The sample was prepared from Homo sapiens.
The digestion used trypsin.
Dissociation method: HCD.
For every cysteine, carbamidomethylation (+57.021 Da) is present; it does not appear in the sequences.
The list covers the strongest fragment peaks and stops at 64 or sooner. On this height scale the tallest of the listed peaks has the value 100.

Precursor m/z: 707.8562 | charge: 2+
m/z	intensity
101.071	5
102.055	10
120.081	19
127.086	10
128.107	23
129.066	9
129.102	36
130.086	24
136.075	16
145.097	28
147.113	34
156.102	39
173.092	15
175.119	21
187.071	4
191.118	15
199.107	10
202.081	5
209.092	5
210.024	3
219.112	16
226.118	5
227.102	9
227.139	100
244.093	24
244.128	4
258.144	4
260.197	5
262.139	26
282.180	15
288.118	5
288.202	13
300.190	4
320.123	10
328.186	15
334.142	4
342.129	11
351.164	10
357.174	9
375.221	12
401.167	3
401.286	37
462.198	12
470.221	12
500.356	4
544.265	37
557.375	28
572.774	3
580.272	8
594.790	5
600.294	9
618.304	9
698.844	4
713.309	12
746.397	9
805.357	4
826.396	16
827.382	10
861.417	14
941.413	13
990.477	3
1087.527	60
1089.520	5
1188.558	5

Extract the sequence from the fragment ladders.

The precursor's neutral mass is 1413.698 Da, given m/z 707.8562 and charge 2+.

y series, C-terminal residue first, counted from water plus a proton (19.018):
y1 147.113: +128.095 = K
y2 262.139: +115.026 = D
y3 375.221: +113.082 = L/I
y5 618.304: +243.083 = a gap that fits D + Q, or E + N, or G + W (order open)
y6 746.397: +128.093 = K
y7 861.417: +115.020 = D
y8 990.477: +129.060 = E
y9 1087.527: +97.050 = P
y10 1188.558: +101.031 = T
Interval from the last y ion to the full peptide (MH+): 226.15 = a stretch of undetermined residues

From a start of one proton (1.007), the b ions read from the N-terminal end:
b1 156.102: +155.095 = L/I with the terminal +42.01
b2 227.139: +71.037 = A
b3 328.186: +101.047 = T

What the steps support is (ac)-LATPEDK{243.083}LDK; they leave the rest open. L is written for L/I.

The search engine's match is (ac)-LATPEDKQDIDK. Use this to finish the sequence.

243.083 Da is QD, whose residues add up to 243.086.
Its calculated mass is 1413.699 Da, and the precursor gives 1413.698.

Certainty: near certain
Fragment assignments: 101.071 = imm Q, 102.055 = imm E, 128.107 = a1, 129.102 = y1-H2O, 130.086 = y1-NH3, 145.097 = int. AT-CO, 147.113 = y1, 156.102 = b1, 173.092 = int. AT, 199.107 = int. TP, 209.092 = int. PE-H2O, 227.102 = int. PE, 227.139 = b2, 244.093 = int. QD, 244.128 = y2-H2O, 262.139 = y2, 300.190 = a3, 328.186 = b3, 342.129 = int. PED, 357.174 = int. QDI, 375.221 = y3, 470.221 = int. PEDK, 544.265 = y9++, 594.790 = y10++, 600.294 = y5-H2O, 618.304 = y5, 698.844 = p-H2O++, 713.309 = int. PEDKQD, 746.397 = y6, 861.417 = y7, 990.477 = y8, 1087.527 = y9, 1188.558 = y10